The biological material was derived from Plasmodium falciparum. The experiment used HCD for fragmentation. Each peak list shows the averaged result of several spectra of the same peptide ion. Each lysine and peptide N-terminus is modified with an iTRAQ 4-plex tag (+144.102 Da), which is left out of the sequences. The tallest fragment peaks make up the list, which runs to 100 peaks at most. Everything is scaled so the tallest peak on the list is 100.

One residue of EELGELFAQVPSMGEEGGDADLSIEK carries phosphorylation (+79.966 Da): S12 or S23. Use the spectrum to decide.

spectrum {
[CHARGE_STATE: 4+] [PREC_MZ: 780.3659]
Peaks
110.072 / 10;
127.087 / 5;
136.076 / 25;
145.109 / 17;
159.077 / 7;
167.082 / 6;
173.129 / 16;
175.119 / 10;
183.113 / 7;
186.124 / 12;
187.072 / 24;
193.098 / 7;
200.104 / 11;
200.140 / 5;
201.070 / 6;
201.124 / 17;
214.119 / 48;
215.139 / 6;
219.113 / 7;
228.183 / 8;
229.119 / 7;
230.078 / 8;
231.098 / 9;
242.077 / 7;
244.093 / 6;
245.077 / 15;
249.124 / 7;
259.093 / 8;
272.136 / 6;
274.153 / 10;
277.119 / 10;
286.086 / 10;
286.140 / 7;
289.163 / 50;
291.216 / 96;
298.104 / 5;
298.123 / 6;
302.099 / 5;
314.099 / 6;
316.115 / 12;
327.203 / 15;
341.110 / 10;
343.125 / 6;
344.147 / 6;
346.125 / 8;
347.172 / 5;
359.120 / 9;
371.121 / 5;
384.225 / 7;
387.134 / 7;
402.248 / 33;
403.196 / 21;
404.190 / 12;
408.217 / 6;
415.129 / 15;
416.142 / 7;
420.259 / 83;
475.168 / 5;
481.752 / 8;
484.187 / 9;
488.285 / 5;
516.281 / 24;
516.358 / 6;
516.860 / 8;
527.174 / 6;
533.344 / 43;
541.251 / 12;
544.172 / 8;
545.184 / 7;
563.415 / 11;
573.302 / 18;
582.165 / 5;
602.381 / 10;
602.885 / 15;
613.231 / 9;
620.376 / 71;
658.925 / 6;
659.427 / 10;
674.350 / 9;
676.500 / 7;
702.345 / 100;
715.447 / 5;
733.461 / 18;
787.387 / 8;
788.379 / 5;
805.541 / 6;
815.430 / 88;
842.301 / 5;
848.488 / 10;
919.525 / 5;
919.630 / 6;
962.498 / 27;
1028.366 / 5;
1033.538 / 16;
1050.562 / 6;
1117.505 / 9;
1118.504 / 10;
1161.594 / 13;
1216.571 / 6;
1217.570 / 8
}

Supporting ion data: y4+ at 620.376, y5+ at 733.461 and y6+ at 848.488. Fit: S12, not S23. The site is S12, and the peptide is written EELGELFAQVPS[+79.9663]MGEEGGDADLSIEK.

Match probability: 0.99
Fragment assignments: {"291.216": "y1+ +K", "420.259": "y2+ +E", "533.344": "y3+ +I", "620.376": "y4+ +S", "733.461": "y5+ +L", "848.488": "y6+ +D", "919.525": "y7+ +A", "274.153": "b1+ +E", "403.196": "b2+ +E", "516.281": "b3+ +L", "573.302": "b4+ +G", "702.345": "b5+ +E", "815.430": "b6+ +L", "962.498": "b7+ +F", "1033.538": "b8+ +A", "1161.594": "b9+ +Q", "402.248": "y2-H2O+", "715.447": "y5-H2O+", "488.285": "a3+", "674.350": "a5+", "159.077": "int. GE-CO", "173.129": "int. LS-CO", "183.113": "int. LS-H2O", "187.072": "int. GE", "200.104": "int. AQ", "201.124": "int. LS", "219.113": "int. FA", "229.119": "int. DL", "230.078": "int. GGD", "231.098": "int. EE-CO", "244.093": "int. EGG", "259.093": "int. EE", "298.104": "int. GEE-H2O", "302.099": "int. DAD", "316.115": "int. GEE", "347.172": "int. FAQ", "359.120": "int. EGGD", "582.165": "int. PS[+79.9663]MGE", "145.109": "intact tag"}